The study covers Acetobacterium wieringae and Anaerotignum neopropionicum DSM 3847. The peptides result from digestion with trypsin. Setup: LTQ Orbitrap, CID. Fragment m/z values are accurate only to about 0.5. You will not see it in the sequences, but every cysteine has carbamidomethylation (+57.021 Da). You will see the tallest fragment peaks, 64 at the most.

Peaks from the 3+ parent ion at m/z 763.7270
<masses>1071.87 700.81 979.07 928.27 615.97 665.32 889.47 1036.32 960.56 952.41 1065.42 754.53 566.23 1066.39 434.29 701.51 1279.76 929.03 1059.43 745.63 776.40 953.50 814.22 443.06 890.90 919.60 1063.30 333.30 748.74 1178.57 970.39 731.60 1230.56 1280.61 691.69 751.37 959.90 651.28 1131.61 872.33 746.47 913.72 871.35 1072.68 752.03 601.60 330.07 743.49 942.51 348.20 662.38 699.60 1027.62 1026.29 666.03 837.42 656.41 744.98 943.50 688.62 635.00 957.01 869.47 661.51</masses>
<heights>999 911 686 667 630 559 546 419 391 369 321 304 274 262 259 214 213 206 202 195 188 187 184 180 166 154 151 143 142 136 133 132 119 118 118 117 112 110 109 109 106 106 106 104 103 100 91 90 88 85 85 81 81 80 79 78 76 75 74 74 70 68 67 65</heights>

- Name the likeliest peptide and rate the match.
  RLMADNPAFDVVAINDLTDAK
Match confidence: secure

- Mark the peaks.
  m/z 1071.87: b20^2
m/z 700.81: b13^2
m/z 979.07: b18^2
m/z 928.27: b17^2
m/z 615.97: b11^2
m/z 665.32: b12^2
m/z 889.47: y8
m/z 1036.32: b19^2
m/z 960.56: y9
m/z 566.23: b10^2
m/z 434.29: y4
m/z 776.40: y7
m/z 919.60: b17-H2O^2
m/z 1063.30: b20-H2O^2
m/z 333.30: y3
m/z 1230.56: b11
m/z 1131.61: b10
m/z 942.51: y9-H2O
m/z 662.38: y6
m/z 1027.62: b19-H2O^2
m/z 656.41: b12-H2O^2
m/z 869.47: b8

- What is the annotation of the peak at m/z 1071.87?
  It is b20^2 at m/z 1071.87: the first 20 residues (RLMADNPAFDVVAINDLTDA), charge 2+.

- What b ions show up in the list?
  b8, b10, b11, b12, b13, b17, b18, b19 and b20.

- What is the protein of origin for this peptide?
  Glyceraldehyde-3-phosphate dehydrogenase (gap, A0A5D0WNV3, Acetobacterium wieringae), residues 19 to 39.

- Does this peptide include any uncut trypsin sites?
  The sequence shows 1: after R1.